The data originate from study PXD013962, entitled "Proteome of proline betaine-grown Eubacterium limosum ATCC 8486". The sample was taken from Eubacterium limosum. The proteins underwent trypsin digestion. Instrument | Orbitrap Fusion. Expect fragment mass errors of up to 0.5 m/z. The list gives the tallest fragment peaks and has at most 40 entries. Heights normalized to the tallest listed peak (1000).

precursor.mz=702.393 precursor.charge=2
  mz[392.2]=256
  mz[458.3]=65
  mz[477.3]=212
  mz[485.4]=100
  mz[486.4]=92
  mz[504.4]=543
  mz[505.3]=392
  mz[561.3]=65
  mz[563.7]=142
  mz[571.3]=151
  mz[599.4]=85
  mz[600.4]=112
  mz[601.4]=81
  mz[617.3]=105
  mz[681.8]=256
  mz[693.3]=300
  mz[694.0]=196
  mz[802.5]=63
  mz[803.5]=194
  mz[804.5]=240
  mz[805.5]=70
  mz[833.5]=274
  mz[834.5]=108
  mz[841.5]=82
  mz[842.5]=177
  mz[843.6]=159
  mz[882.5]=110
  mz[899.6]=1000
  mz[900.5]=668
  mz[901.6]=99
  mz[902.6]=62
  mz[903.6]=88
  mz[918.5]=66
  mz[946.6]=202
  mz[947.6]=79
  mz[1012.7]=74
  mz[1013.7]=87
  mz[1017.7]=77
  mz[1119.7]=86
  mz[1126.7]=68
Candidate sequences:
* VDTAAIDTLPIFK (confidence 90%)
PTMs: none; Monoisotopic mass: 1402.7708 Da; Bonds covered: 4 of 12; Precursor neutral mass: 1402.771 Da; Residues the ladder does not order: V1-A4, D7-L9, P10-K13
Peaks accounted for:
504.4	y4
833.5	y7
946.6	y8
1017.7	y9
458.3	b5
571.3	b6
599.4	y5-H2O
600.4	y5-NH3
882.5	b9-H2O
693.3	prec-H2O++
834.5	y7 M+1
947.6	y8 M+1